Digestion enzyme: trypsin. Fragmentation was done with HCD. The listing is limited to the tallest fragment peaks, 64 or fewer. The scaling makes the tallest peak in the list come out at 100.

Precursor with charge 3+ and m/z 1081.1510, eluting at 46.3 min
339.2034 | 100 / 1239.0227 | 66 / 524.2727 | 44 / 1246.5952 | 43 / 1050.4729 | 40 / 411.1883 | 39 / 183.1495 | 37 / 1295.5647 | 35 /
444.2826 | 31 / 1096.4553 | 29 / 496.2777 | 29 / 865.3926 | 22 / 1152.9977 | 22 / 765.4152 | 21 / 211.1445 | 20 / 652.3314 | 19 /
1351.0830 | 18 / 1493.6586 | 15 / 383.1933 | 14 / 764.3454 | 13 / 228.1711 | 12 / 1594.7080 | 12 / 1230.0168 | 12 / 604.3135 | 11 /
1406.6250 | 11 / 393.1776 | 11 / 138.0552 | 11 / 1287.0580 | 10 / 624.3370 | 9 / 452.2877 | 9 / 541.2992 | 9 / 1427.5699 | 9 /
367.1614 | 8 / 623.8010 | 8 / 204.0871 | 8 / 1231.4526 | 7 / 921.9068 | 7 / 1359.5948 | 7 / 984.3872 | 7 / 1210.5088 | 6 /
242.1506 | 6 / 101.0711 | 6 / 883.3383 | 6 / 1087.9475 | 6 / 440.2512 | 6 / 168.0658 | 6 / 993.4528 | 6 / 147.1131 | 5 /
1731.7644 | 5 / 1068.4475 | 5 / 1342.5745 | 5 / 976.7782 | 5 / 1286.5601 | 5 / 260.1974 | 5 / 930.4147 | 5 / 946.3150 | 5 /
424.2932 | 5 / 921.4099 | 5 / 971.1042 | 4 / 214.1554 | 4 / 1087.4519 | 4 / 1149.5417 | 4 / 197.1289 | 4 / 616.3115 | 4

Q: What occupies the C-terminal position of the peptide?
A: Lysine (K).

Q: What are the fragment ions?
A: [(147.1131, "y1+"), (260.1974, "y2+"), (444.2826, "y4+"), (604.3135, "y5+"), (764.3454, "y6+"), (865.3926, "y7+"), (993.4528, "y8+"), (1050.4729, "y9+"), (1149.5417, "y10+"), (1246.5952, "y11+"), (623.8010, "y11++"), (1406.6250, "y12+"), (1493.6586, "y13+"), (1594.7080, "y14+"), (1731.7644, "y15+"), (930.4147, "y16++"), (1096.4553, "y19++"), (1152.9977, "y20++"), (1210.5088, "y21++"), (1239.0227, "y22++"), (1295.5647, "y23++"), (1359.5948, "y24++"), (976.7782, "y26+++"), (411.1883, "b4+"), (524.2727, "b5+"), (652.3314, "b6+"), (765.4152, "b7+"), (921.4099, "y16-H2O++"), (921.9068, "y16-NH3++"), (1087.4519, "y19-H2O++"), (1087.9475, "y19-NH3++"), (1230.0168, "y22-H2O++"), (1286.5601, "y23-H2O++"), (1287.0580, "y23-NH3++"), (1351.0830, "y24-NH3++"), (393.1776, "b4-H2O+"), (383.1933, "a4+"), (496.2777, "a5+"), (624.3370, "a6+"), (183.1495, "int PL-CO"), (197.1289, "int PV"), (211.1445, "int PL"), (214.1554, "int LQ-CO"), (242.1506, "int LQ"), (339.2034, "int PLQ"), (440.2512, "int TPLQ"), (452.2877, "int PLQI"), (101.0711, "imm(Q)")]

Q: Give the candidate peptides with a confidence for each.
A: [Gln->pyro-Glu]-QTTPLQIGDIGC[Carbamidomethyl]DQHTSC[Carbamidomethyl]PVGQTC[Carbamidomethyl]C[Carbamidomethyl]PSLK (near certain)